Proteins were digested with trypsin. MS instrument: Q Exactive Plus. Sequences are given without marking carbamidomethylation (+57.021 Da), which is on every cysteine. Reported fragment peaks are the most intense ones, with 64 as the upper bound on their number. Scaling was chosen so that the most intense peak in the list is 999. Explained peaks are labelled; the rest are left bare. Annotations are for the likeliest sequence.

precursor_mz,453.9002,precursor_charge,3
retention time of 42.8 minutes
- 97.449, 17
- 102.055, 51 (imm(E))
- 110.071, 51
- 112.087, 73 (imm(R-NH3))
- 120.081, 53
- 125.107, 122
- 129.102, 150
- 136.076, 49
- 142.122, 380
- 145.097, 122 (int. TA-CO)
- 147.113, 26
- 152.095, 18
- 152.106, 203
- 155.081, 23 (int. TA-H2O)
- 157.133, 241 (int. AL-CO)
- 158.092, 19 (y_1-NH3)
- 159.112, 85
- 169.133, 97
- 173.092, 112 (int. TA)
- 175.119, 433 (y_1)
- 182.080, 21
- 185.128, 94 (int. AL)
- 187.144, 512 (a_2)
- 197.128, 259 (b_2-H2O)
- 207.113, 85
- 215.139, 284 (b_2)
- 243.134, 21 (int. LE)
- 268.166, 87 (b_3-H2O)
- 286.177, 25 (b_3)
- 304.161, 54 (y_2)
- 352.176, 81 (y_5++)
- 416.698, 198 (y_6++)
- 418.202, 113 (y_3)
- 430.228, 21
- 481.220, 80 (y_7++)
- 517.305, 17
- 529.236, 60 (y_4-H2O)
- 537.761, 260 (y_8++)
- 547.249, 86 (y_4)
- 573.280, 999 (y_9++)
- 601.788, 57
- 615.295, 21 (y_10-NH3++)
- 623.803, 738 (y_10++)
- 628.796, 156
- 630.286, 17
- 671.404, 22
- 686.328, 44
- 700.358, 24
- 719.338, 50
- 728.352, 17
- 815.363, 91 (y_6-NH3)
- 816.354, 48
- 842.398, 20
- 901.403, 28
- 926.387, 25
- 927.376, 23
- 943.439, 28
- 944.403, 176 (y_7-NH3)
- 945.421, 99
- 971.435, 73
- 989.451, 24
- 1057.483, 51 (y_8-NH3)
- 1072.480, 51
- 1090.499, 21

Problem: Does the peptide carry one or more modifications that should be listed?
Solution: Modifications to report: none.

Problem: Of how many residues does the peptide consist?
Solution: 11 residues.

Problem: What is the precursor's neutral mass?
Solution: Subtract 1.00728 from the m/z and multiply the result by 3: 1358.679 Da.

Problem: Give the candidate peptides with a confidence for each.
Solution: LTALEERENER - 99%

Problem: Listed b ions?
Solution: b2 and b3.

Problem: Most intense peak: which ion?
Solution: That peak, m/z 573.280, is y_9++: the last 9 residues (ALEERENER), charge 2+.

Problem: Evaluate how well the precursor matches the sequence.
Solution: Computed m/z 453.9003, giving -0.2 ppm error.

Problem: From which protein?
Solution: Spectrin beta chain (Sptbn2, Q68FG2), residues 2075 to 2085.